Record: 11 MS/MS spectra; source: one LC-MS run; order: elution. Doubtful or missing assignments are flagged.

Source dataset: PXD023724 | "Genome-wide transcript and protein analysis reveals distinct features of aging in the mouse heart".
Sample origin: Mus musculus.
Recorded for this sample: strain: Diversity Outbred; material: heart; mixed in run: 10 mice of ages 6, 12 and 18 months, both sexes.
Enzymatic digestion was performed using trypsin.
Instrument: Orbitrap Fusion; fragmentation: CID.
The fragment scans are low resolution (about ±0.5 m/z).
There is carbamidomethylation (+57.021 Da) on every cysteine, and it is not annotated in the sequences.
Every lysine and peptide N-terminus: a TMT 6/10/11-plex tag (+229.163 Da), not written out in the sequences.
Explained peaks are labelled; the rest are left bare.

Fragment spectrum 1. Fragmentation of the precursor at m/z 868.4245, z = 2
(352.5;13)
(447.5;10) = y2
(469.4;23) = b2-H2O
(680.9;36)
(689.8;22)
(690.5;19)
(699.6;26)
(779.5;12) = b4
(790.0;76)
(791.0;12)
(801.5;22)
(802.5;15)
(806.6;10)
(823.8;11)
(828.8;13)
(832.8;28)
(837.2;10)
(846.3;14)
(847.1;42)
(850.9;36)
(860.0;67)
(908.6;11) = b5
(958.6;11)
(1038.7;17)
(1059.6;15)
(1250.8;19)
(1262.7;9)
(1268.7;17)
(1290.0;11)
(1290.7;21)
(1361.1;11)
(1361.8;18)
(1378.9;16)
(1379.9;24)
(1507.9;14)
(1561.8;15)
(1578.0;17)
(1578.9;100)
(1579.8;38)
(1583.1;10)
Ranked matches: {"EQYEEETEAK + a sodium ion in place of a proton (+21.982 Da) (site open)": "90%"}

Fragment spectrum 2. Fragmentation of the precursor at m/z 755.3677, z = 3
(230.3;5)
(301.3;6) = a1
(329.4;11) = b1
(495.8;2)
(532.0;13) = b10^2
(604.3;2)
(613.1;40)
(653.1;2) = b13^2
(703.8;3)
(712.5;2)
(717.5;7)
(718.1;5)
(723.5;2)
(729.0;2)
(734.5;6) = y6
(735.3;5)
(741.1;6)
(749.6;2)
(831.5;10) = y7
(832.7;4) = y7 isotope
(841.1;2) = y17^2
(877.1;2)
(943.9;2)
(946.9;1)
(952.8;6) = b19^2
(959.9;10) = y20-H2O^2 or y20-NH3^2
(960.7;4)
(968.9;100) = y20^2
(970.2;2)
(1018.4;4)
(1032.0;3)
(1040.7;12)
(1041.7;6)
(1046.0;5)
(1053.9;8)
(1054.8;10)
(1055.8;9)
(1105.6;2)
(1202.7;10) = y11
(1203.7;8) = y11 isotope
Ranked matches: {"VPSAGGGIGDGGQEPTTGNWR plus a sodium ion in place of a proton (+21.982 Da), site not determined": "40%", "something unlisted": "60%"}

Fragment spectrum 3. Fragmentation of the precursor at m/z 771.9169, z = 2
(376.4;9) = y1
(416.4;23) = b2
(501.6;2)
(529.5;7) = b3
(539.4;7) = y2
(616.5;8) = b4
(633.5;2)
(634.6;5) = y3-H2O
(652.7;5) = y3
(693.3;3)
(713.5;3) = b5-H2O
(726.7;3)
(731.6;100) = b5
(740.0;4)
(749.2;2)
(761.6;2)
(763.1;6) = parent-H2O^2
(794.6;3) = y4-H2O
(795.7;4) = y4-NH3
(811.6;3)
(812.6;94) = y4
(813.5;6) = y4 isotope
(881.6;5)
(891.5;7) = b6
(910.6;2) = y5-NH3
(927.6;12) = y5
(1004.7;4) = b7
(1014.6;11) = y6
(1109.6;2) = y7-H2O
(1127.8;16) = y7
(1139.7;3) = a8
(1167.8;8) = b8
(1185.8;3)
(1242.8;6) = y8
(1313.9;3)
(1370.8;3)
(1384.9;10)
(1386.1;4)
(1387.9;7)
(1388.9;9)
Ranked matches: {"ADLSN[Deamidated]CLYK": "99%"}

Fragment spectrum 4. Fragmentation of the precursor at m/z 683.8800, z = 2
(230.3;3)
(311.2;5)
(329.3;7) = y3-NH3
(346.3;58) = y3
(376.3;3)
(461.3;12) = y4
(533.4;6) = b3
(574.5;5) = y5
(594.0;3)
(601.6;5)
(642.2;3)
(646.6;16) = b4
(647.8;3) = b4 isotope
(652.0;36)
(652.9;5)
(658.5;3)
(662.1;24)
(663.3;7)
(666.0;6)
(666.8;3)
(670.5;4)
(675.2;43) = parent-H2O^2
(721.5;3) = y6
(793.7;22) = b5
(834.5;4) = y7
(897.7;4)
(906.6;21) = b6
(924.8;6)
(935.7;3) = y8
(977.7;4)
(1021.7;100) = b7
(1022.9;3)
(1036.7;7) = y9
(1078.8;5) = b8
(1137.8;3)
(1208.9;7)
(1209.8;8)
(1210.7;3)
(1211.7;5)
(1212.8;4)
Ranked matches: {"TTTIFLN[Deamidated]GNR": "99%"}

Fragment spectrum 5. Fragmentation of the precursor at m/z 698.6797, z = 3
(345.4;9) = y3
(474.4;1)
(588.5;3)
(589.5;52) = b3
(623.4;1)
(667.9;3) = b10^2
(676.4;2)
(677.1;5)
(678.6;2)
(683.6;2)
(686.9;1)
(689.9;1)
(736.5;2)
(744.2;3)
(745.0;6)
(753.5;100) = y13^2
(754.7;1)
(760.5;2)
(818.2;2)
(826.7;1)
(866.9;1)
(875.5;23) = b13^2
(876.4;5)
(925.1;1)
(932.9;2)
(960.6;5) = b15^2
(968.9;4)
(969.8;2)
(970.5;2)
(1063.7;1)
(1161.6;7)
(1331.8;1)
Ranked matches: {"IMDPNIVGNEHYDVAR with a sodium ion in place of a proton (+21.982 Da); the site is not settled": "90%"}

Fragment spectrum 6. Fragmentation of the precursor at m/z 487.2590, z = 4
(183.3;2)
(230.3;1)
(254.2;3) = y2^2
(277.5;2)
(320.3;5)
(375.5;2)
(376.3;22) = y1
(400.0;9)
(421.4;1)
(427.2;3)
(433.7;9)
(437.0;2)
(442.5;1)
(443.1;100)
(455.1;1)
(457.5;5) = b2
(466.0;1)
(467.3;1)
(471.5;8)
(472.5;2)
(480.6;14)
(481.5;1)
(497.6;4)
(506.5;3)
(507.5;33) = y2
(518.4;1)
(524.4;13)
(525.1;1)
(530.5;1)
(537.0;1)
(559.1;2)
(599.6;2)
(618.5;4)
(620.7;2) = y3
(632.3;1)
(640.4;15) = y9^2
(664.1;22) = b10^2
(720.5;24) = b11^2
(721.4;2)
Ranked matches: {"VQPIYGGTNEIMK with a calcium ion in place of two protons (+37.947 Da); the site is not settled": "90%"}

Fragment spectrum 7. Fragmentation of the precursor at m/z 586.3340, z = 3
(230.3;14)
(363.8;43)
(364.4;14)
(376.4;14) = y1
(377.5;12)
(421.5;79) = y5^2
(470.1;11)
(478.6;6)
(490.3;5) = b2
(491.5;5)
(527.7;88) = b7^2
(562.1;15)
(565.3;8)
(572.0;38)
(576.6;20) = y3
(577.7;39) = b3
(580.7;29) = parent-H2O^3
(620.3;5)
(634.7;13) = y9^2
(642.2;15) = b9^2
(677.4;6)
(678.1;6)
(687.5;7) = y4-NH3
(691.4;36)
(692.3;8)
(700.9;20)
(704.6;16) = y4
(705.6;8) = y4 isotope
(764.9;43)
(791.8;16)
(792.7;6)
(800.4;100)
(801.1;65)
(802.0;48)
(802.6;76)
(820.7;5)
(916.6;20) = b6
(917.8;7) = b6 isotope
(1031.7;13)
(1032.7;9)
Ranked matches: {"FISPLEDQTVK with a sodium ion in place of a proton (+21.982 Da); the site is not settled": "90%"}

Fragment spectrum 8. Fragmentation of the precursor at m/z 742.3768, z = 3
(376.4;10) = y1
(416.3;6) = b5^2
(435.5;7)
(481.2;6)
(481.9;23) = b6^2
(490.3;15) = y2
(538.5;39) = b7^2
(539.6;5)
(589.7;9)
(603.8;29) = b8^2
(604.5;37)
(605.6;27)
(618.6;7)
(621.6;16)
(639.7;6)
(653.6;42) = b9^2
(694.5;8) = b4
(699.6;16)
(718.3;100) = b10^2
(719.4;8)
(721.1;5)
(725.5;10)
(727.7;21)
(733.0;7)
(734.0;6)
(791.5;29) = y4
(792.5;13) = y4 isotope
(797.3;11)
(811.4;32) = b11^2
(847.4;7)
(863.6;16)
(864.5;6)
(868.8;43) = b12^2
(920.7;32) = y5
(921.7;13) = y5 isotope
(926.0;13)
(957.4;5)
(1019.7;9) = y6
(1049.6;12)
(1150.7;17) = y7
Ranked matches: {"TFTDHMLMVEWN[Deamidated]NK": "90%"}

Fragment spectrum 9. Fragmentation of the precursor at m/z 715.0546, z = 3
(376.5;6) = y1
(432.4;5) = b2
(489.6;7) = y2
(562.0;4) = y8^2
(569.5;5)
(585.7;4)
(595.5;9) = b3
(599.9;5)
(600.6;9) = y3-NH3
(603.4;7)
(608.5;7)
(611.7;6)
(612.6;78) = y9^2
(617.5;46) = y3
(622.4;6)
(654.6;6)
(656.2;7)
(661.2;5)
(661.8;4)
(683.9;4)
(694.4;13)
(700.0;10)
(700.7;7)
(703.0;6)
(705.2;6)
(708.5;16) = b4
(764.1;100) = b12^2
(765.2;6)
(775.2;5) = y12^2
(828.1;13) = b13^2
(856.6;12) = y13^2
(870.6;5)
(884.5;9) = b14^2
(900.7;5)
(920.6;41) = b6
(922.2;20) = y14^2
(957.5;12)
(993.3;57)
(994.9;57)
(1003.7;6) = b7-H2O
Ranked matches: {"AMYLPDTLSPADQLK and a sodium ion in place of a proton (+21.982 Da), position not fixed by the fragments": "90%"}

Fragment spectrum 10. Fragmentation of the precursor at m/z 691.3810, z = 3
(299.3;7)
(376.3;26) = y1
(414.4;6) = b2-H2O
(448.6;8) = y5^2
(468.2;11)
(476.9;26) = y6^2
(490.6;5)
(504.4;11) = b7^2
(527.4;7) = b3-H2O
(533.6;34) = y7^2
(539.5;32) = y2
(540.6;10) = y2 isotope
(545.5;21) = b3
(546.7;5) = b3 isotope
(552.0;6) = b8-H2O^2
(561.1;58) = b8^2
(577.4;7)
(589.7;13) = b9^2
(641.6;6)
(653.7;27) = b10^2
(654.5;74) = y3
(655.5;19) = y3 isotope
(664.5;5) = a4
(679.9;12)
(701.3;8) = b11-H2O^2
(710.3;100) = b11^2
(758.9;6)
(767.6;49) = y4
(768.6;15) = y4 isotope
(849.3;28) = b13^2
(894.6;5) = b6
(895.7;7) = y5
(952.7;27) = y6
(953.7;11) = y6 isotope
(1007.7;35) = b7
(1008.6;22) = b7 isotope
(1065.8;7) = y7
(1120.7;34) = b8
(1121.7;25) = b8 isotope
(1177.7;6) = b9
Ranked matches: {"DSIFSN[Deamidated]LIGQLDYK": "95%"}

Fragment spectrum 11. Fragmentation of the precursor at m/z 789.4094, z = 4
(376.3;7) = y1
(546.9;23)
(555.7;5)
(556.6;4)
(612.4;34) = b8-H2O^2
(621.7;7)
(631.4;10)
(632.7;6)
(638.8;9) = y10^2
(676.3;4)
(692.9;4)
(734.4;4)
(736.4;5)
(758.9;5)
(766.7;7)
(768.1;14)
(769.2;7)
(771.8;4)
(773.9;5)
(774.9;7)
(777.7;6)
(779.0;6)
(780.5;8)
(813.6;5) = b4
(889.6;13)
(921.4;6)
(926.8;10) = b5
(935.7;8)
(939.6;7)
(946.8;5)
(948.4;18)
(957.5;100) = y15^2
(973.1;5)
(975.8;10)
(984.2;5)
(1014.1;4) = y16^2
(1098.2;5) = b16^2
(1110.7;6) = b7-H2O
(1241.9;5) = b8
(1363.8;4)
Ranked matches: {"YSFWLTTIPEQNFQSTPSADTLK + a sodium ion in place of a proton (+21.982 Da) (site open)": "40%", "something unlisted": "60%"}